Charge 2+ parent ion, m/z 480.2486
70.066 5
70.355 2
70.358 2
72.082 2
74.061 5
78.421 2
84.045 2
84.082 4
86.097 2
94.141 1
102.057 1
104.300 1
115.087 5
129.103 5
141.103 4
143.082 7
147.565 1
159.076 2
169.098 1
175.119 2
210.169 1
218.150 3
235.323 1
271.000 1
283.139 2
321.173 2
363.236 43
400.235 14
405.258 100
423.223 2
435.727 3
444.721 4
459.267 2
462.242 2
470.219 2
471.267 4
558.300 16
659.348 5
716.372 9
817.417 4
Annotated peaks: y1 +R 175.119 | y4 +PAG 400.235 | y5 +A 471.267 | y6 +S 558.300 | y7 +T 659.348 | y8 +G 716.372 | y9 +T 817.417 | b2 +AA 143.082 | y7-H2O^2 321.173 | y10-H2O^2 435.727 | b4-H2O 283.139 | a2 115.087 | Imm-P 70.066 | Imm-T 74.061
First choice: AATGTSAPAGR
ID confidence: almost certain
Modifications: none
Molecular formula: C38H66N14O15
Calculated monoisotopic mass: 958.4832 Da
Precursor mass error: -0.6 ppm
Bond coverage: 7 of 10
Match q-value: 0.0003
Precursor neutral mass: 958.483 Da
Order not shown by the fragments: P8-G10

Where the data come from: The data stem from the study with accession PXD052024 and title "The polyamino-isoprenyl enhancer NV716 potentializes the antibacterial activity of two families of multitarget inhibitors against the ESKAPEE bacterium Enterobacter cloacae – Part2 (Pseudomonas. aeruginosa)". The sample material stems from Pseudomonas aeruginosa BWHPSA046. The sample was digested using trypsin. The data come from Q Exactive Plus. The software merged each recognised isotope cluster into one peak at charge 1.